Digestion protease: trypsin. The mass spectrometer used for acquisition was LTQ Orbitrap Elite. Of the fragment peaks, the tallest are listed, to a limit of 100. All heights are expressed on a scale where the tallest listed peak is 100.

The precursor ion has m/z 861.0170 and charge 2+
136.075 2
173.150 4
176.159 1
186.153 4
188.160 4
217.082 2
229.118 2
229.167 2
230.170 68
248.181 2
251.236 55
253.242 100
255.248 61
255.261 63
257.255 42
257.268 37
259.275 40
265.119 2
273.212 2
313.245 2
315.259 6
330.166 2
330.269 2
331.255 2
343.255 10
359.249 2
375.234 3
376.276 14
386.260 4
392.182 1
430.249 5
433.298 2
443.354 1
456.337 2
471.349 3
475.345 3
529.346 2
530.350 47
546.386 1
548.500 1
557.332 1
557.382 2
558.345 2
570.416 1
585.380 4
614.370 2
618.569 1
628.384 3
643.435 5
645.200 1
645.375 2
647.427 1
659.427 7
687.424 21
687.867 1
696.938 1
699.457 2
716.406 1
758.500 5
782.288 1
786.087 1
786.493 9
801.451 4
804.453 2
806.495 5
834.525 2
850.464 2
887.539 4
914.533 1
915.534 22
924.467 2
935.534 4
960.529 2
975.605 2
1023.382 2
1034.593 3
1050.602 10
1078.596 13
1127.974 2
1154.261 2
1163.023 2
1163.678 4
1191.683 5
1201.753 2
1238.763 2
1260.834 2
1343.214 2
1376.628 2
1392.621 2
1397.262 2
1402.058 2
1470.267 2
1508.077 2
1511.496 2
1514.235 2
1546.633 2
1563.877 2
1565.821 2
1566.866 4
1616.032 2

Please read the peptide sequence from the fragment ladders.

The precursor m/z of 861.0170 at charge 2+ translates to a neutral mass of 1720.019 Da.

The y ions, taken from the C-terminus, build up from water plus a proton (19.018):
y1 376.276: +357.258 = K(+229.16)
y2 433.298: +57.022 = G
y3 530.350: +97.052 = P
y4 643.435: +113.085 = L/I
y5 806.495: +163.060 = Y
y6 935.534: +129.039 = E
Gap between the last y ion and the whole peptide (MH+): 785.49 = a stretch of undetermined residues

b series, N-terminal end first, starting from the mass of a proton (1.007):
b2 217.082: +216.075 = a mass that would fit D + T, or E + S
b3 330.166: +113.084 = L/I
b4 687.424: +357.258 = K(+229.16)
b5 786.493: +99.069 = V
b6 915.534: +129.041 = E
b7 1078.596: +163.062 = Y
b8 1191.683: +113.087 = L/I
From the last b ion to the whole peptide (MH+ - H2O): 511.33 = a stretch of undetermined residues

These singly charged ions give only part of the sequence: (216.075 Da)LK[TMT6plex]VEYLPGK[TMT6plex]. Leu and Ile weigh the same, so both are written L.

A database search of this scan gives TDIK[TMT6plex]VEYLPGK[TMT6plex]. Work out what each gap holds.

The gap of 216.075 is TD, calculated 216.075.
Total: 1720.018 Da calculated, 1720.019 Da from the precursor.

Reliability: 99%
Peak assignments: 136.075 is imm. Y, 217.082 is b2, 230.170 is cleaved tag, 330.166 is b3, 359.249 is y1-NH3, 376.276 is y1, 433.298 is y2, 530.350 is y3, 643.435 is y4, 659.427 is a4, 687.424 is b4, 758.500 is a5, 786.493 is b5, 806.495 is y5, 887.539 is a6, 915.534 is b6, 935.534 is y6, 1050.602 is a7, 1078.596 is b7, 1191.683 is b8